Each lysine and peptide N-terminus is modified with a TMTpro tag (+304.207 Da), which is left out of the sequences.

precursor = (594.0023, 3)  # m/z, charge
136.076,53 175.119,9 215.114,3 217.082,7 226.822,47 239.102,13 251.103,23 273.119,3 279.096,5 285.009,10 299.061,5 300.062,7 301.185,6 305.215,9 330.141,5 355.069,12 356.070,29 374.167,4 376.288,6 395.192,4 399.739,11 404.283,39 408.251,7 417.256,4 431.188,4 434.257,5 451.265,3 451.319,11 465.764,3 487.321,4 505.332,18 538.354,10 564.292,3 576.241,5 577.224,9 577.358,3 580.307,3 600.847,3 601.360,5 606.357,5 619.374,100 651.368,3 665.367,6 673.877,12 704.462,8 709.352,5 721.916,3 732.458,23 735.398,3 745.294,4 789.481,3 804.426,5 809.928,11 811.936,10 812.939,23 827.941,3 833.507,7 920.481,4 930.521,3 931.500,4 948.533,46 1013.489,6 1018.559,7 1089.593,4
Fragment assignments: {"175.12": "y1 +R", "451.27": "y3 +LY", "580.31": "y4 +E", "709.35": "y5 +E", "1018.56": "y8 +PLV", "1089.59": "y9 +A", "673.88": "y11++ +TR", "434.26": "b1 +E", "600.85": "b8++", "665.37": "b9++ +E", "721.92": "b10++ +L", "136.08": "immonium Y", "305.22": "cleaved tag"}
Best candidate: ETRAPLVEELYR (near certain)
Mods: only the fixed ones; Precursor error: -0.0 ppm; Explained intensity: 17%; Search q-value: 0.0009; Neutral mass: 1778.985 Da

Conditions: The protease here was trypsin. Mass spectrometer: Orbitrap Fusion Lumos.